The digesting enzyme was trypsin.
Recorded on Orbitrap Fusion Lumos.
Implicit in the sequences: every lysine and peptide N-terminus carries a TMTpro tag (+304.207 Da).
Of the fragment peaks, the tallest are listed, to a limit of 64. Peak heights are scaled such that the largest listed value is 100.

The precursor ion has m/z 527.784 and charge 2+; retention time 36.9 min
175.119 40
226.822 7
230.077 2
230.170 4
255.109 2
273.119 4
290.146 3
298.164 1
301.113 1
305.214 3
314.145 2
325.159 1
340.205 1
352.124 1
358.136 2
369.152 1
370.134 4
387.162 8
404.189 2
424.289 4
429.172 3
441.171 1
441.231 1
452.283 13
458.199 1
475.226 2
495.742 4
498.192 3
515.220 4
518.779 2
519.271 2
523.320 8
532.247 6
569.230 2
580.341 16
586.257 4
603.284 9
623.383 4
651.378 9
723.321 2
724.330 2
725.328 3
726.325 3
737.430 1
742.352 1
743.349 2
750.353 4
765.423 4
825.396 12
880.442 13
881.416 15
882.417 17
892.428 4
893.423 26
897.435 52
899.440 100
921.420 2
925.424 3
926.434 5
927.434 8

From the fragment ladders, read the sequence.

Charge 2+ and m/z 527.784 put the neutral mass of the precursor at 1053.553 Da.

Reading from the C-terminal end, the y series starts at water plus a proton (19.018):
y1 175.119: +156.101 = R
y2 290.146: +115.027 = D
y3 404.189: +114.043 = N
y4 475.226: +71.037 = A
y5 532.247: +57.021 = G
y6 603.284: +71.037 = A
Last y -> MH+ (whole peptide): 451.28 = F with the terminal +304.21

b series from the N-terminal end, starting value H+ (1.007):
b1 452.283: +451.276 = F with the terminal +304.21
b2 523.320: +71.037 = A
b3 580.341: +57.021 = G
b4 651.378: +71.037 = A
b5 765.423: +114.045 = N
b6 880.442: +115.019 = D
Step from the final b ion to the whole peptide (MH+ - H2O): 156.11 = R

The peptide assignment is FAGANDR, for which the calculated mass is 1053.553 Da.

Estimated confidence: 0.99
Marked peaks: 175.12 y1 | 273.12 y2-NH3 | 290.15 y2 | 301.11 int AND | 305.21 whole tag | 314.15 int AGAN | 358.14 int GAND | 387.16 y3-NH3 | 404.19 y3 | 424.29 a1 | 452.28 b1 | 458.20 y4-NH3 | 475.23 y4 | 515.22 y5-NH3 | 518.78 prec-H2O++ | 519.27 prec-NH3++ | 523.32 b2 | 532.25 y5 | 580.34 b3 | 586.26 y6-NH3 | 603.28 y6 | 623.38 a4 | 651.38 b4 | 737.43 a5 | 765.42 b5 | 880.44 b6